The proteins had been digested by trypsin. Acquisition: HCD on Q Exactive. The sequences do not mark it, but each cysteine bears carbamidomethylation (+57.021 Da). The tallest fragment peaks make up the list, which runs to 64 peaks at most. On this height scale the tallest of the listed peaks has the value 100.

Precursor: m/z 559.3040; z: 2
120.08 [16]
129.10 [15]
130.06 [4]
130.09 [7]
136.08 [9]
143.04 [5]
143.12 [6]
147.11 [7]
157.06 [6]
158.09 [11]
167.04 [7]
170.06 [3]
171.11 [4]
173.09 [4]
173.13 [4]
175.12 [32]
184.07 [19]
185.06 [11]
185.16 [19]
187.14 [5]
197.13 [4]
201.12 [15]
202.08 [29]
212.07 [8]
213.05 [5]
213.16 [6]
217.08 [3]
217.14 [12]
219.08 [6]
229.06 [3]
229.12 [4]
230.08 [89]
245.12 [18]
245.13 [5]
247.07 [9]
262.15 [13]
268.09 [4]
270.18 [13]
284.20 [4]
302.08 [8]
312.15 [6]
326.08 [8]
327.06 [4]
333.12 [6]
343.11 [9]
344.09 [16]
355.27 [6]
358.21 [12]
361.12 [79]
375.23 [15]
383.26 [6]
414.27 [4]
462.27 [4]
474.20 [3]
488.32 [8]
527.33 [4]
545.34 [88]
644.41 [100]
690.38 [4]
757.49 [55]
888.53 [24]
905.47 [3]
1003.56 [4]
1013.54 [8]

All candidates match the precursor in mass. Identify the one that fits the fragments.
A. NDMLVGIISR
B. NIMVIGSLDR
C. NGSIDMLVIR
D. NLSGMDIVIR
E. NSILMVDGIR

A, i.e. NDMLVGIISR.

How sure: 99%
Assignments: 175.12: y1 | 262.15: y2 | 375.23: y3 | 488.32: y4 | 545.34: y5 | 644.41: y6 | 757.49: y7 | 888.53: y8 | 1003.56: y9 | 230.08: b2 | 361.12: b3 | 474.20: b4 | 158.09: y1-NH3 | 245.12: y2-NH3 | 358.21: y3-NH3 | 527.33: y5-H2O | 212.07: b2-H2O | 213.05: b2-NH3 | 343.11: b3-H2O | 344.09: b3-NH3 | 202.08: a2 | 333.12: a3 | 143.12: int GI-CO | 171.11: int GI | 173.13: int IS-CO | 185.16: int LV-CO | 201.12: int IS | 213.16: int LV | 217.14: int ML-CO | 219.08: int DM-CO | 245.13: int ML | 247.07: int DM | 270.18: int LVG | 284.20: int GII | 383.26: int LVGI